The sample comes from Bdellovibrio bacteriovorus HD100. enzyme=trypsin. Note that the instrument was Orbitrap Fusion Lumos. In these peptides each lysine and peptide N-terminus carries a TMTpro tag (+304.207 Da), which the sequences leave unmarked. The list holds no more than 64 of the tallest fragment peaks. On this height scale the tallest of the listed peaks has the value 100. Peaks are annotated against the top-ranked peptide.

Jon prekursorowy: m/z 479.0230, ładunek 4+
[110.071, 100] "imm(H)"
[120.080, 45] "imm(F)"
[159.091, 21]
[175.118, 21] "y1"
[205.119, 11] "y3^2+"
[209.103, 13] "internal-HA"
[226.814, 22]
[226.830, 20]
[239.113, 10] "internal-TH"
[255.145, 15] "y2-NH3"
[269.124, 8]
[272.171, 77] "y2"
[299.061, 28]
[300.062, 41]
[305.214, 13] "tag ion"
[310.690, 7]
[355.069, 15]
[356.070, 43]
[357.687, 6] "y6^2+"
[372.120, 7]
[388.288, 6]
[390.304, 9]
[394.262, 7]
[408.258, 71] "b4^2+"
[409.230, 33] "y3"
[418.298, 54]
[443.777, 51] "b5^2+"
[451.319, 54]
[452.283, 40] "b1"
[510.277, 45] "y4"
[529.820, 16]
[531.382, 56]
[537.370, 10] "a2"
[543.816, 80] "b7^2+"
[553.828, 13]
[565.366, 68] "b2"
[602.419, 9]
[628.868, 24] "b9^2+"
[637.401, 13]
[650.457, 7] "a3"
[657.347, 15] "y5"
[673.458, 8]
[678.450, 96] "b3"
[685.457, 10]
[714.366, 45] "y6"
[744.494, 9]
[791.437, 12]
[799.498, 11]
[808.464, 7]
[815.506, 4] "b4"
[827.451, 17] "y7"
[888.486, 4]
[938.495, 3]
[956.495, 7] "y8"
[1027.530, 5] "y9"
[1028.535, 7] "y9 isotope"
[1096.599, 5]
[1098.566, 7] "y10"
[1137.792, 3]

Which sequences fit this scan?
FLLHAAELGFTHPR
ID confidence: confident, 99%

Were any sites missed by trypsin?
None.

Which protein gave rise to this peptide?
Pseudouridine synthase (rluD, Q6MGX8), residues 281 to 294.

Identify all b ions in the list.
b1, b2, b3, b4, b5, b7 and b9.